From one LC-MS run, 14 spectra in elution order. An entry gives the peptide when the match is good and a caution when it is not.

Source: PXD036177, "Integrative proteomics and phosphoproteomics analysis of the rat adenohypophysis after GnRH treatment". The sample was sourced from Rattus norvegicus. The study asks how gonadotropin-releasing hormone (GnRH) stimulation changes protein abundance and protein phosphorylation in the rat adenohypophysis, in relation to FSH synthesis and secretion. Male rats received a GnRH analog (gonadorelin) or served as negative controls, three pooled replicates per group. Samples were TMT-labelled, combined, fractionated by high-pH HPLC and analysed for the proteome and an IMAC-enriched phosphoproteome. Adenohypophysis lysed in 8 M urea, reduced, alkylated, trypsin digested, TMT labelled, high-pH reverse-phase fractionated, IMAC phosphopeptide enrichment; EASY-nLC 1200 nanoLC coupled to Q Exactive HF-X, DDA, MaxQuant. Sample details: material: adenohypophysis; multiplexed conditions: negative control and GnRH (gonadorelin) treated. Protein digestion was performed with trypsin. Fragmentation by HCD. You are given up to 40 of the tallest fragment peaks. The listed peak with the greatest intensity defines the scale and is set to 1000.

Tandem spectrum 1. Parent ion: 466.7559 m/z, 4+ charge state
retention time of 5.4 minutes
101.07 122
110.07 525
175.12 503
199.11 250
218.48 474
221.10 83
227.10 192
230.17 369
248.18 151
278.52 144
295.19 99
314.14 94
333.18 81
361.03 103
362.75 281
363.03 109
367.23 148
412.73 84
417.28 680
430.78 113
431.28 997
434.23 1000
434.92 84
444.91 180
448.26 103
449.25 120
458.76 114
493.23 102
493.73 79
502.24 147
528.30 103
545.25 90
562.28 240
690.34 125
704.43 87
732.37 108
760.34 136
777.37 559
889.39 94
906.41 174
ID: [TMT6plex]-HK[TMT6plex]HPESQQQMR
Estimated confidence: 99%
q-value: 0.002
Residues the ladder does not order: Q8-M10
Peak assignments:
175.12,y1
562.28,y4
690.34,y5
777.37,y6
906.41,y7
502.24,y8 2+
367.23,b1
362.75,b2 2+
431.28,b3 2+
434.92,b7 3+
545.25,y4-NH3
760.34,y6-NH3
889.39,y7-NH3
493.23,y8-H2O 2+
493.73,y8-NH3 2+
199.11,int(PE-CO)
227.10,int(PE)
314.14,int(PES)
101.07,immonium Q
110.07,immonium H
230.17,cleaved tag

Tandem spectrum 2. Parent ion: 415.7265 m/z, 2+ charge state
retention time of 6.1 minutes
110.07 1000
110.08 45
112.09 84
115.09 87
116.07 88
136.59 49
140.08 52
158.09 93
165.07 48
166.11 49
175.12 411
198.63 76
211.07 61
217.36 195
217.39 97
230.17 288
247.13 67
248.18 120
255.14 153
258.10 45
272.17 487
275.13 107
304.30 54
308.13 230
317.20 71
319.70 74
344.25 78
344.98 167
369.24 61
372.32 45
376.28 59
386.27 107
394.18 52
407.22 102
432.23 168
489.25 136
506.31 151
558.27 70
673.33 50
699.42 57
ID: none found

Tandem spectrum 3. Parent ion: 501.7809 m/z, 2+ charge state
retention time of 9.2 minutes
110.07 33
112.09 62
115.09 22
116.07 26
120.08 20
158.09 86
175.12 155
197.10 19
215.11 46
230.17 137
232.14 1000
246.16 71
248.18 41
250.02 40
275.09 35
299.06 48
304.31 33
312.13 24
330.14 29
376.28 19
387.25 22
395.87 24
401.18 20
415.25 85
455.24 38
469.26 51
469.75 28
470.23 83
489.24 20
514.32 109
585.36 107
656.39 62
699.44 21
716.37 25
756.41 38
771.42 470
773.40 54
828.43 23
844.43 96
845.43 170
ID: [TMT6plex]-GGAVAADGR
Estimated confidence: 95%
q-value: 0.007
Residues the ladder does not order: G2-A3
Peak assignments:
175.12,y1
232.14,y2
489.24,y5
716.37,y8
415.25,b3
514.32,b4
585.36,b5
656.39,b6
771.42,b7
158.09,y1-NH3
215.11,y2-NH3
330.14,y3-NH3
401.18,y4-NH3
387.25,a3
112.09,immonium R-NH3
230.17,cleaved tag

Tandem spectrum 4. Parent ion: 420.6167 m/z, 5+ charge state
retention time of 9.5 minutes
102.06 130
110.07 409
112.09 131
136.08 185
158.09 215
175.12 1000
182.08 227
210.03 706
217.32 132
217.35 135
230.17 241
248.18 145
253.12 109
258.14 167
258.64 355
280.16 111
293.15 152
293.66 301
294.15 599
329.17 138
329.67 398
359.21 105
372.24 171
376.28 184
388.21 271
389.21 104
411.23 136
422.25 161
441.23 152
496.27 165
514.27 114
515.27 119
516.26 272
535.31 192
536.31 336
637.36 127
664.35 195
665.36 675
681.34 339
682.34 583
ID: unknown

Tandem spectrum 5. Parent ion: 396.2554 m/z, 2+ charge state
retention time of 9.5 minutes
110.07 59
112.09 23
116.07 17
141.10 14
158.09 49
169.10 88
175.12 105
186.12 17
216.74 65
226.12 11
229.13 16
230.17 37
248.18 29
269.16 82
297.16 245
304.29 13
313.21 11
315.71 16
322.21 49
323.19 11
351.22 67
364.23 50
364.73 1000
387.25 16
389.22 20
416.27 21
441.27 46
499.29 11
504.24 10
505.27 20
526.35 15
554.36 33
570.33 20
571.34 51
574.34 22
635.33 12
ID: no peptide assigned

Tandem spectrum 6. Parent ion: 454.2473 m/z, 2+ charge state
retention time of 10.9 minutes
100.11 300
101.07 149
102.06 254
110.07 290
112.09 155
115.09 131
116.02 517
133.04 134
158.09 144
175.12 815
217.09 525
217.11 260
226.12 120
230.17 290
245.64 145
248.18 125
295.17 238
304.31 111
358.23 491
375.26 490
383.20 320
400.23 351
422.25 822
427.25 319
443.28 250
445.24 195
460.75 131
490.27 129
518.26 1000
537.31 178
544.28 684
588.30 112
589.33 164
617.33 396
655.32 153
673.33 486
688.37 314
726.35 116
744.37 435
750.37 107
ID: no peptide assigned
Seems to contain ions of: [TMT6plex]-QC[Carbamidomethyl]VAEGSPQR (3+), giving y1 175.12, y3 400.23, b2 518.26, y5 544.28, b3 617.33, y6 673.33, b4 688.37, y7 744.37

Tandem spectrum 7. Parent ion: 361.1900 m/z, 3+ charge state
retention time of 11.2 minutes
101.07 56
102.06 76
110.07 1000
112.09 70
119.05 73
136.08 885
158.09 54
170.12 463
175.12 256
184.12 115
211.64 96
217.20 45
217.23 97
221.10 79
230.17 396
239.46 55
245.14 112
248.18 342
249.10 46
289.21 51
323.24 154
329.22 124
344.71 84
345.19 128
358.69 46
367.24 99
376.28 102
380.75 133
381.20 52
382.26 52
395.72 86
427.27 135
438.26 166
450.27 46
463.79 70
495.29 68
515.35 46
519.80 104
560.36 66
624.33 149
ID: unassigned

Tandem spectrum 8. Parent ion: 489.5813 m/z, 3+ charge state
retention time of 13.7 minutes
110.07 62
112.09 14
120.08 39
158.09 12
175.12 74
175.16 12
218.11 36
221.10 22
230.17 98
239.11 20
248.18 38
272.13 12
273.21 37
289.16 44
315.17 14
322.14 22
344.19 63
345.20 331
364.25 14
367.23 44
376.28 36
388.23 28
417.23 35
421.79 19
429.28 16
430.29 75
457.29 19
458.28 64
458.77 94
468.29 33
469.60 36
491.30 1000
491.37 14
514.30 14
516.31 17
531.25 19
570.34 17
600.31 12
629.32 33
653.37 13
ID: not identified

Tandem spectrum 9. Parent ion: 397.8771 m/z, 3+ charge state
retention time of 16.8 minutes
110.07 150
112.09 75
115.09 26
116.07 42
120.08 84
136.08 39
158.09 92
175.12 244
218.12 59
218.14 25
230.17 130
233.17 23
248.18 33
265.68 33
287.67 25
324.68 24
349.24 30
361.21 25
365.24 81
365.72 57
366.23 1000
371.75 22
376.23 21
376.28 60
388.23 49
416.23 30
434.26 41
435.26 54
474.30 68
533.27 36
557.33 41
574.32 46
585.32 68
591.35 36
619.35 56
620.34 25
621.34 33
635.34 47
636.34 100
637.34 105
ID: unidentified

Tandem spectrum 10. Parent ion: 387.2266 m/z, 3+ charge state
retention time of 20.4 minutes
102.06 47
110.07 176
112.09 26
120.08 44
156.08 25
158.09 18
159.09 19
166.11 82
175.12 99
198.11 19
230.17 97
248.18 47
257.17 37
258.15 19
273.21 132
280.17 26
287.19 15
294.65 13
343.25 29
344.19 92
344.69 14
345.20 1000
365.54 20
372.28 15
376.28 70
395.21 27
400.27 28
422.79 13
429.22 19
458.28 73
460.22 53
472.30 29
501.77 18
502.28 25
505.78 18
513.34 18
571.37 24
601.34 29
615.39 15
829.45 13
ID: [TMT6plex]-LEEIDRR
Estimated confidence: 75%
Other possibilities: something else - 25%
Peak assignments:
175.12,y1
166.11,y2 2+
280.17,y4 2+
344.69,y5 2+
343.25,b1
472.30,b2
601.34,b3
829.45,b5
158.09,y1-NH3
429.22,y3-NH3
102.06,immonium E
112.09,immonium R-NH3
230.17,cleaved tag

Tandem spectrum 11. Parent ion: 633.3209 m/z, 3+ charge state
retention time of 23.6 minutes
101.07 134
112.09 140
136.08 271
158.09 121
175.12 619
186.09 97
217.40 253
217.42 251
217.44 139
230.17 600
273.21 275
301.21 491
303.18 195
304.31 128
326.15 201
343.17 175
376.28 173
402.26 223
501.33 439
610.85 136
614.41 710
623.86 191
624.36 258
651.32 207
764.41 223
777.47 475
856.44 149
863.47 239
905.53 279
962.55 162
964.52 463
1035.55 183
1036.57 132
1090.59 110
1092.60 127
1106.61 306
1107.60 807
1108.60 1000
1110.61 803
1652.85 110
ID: no reliable match
Seems to contain ions of: [TMT6plex]-ATVLYQGQR (2+), giving y1 175.12, y2 303.18, b2 402.26, b3 501.33, b4 614.41, y5 651.32, y6 764.41, b5 777.47, y7 863.47, b6 905.53, b7 962.55, y8 964.52

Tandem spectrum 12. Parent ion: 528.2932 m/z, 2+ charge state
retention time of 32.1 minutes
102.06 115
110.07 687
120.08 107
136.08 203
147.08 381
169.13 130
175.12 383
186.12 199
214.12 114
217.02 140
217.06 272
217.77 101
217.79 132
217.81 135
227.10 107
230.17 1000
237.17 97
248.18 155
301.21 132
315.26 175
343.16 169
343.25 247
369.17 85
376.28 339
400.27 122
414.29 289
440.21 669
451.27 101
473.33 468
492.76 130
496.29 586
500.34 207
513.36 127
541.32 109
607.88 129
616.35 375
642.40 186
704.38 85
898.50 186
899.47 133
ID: unassigned

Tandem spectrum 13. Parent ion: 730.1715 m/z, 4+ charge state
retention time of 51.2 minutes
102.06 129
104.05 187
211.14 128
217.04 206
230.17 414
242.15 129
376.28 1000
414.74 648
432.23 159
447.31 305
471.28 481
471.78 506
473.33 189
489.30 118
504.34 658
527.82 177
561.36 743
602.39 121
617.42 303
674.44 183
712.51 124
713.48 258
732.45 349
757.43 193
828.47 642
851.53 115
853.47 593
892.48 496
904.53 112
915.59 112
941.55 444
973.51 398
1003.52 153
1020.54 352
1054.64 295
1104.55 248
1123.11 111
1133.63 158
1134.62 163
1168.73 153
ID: no reliable match
Seems to contain ions of: [TMT6plex]-SDPSIVLLLQC[Carbamidomethyl]DIQK[TMT6plex] (3+), giving y1 376.28, b2 432.23, y2 504.34, y3 617.42, y4 732.45, b6 828.47, y5 892.48, b7 941.55, y6 1020.54, b8 1054.64

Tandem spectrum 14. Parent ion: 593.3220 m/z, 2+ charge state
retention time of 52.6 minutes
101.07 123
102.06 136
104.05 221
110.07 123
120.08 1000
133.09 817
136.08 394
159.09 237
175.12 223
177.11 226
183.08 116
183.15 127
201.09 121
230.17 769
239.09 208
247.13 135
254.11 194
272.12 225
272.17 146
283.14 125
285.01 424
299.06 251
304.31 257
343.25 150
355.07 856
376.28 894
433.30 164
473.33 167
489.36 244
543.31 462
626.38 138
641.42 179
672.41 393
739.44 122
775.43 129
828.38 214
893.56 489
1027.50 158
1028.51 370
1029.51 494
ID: unknown